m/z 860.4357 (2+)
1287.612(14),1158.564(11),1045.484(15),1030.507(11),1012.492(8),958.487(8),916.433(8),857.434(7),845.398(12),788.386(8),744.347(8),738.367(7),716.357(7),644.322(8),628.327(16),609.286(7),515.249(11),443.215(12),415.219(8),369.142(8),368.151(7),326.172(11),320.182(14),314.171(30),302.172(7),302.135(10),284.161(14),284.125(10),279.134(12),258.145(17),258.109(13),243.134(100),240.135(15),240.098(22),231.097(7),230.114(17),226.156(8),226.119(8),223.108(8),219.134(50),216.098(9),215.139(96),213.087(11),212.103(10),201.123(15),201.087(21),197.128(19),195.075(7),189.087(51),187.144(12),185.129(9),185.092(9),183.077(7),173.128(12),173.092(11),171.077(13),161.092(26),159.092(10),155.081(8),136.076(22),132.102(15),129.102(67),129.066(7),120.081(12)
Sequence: LEAETTQKEQEITSL (99%)
Modifications: none; Calculated mass: 1718.8574 Da; Precursor error: -0.3 ppm; Explained intensity: 40%; Observed mass: 1718.857 Da; Peptide ends: one end was not made by the enzyme
Fragment assignments: 243.13 [b(2)] | 215.14 [a(2)] | 219.13 [y(2)] | 314.17 [b(3)] | 132.10 [y(1)] | 201.12 [y(2)-H2O] | 320.18 [y(3)] | 1287.61 [b(11)] | 443.22 [b(4)] | 515.25 [KEQE internal] | 1158.56 [b(10)] | 1030.51 [b(9)] | 284.13 [AET-H2O internal] | 302.14 [AET internal] | 1012.49 [b(9)-H2O] | 415.22 [a(4)] | 302.17 [y(3)-H2O]

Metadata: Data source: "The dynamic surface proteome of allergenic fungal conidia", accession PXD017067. Sample details: organism: Alternaria alternata; material: resting conidia. The peptides result from digestion with trypsin. These spectra were measured on Q Exactive.